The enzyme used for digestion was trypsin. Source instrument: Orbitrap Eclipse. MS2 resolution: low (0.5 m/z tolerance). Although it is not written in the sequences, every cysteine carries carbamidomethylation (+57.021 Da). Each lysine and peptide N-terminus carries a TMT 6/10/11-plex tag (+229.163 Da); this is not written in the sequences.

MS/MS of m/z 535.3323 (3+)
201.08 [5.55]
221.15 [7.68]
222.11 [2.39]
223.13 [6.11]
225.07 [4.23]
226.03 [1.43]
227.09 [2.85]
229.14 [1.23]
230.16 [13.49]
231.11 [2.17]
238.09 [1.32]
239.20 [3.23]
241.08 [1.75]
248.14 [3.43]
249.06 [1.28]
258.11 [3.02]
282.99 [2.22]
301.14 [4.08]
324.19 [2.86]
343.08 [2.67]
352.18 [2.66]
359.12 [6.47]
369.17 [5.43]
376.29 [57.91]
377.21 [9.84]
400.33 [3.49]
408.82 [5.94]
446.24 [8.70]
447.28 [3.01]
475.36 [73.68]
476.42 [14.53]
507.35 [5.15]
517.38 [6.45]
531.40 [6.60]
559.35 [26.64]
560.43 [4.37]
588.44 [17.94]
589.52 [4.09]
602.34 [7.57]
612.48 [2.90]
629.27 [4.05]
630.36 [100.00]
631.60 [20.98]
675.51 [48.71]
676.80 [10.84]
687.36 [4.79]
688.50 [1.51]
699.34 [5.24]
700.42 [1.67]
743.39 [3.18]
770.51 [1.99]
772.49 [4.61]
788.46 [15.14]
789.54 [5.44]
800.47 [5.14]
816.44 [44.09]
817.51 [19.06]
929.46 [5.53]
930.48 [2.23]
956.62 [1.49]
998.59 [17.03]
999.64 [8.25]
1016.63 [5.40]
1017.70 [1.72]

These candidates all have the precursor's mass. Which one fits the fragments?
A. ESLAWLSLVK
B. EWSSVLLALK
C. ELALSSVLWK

Candidate A. Matched b and y fragment ions: 13 for A, 3 for B and 6 for C.

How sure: 99%
Fragment matches:
y1 +K 376.29
y2 +V 475.36
y3 +L 588.44
y4 +S 675.51
y5 +L 788.46
b1 +E 359.12
b2 +S 446.24
b3 +L 559.35
b4 +A 630.36
b5 +W 816.44
b5^2+ 408.82
b6 +L 929.46
b7 +S 1016.63
b7-H2O 998.59
a3 531.40
a4 602.34
y1 isotope 377.21
b2 isotope 447.28
y2 isotope 476.42
b3 isotope 560.43
y3 isotope 589.52
y5 isotope 789.54
b5 isotope 817.51
b6 isotope 930.48
b7-H2O isotope 999.64
b7 isotope 1017.70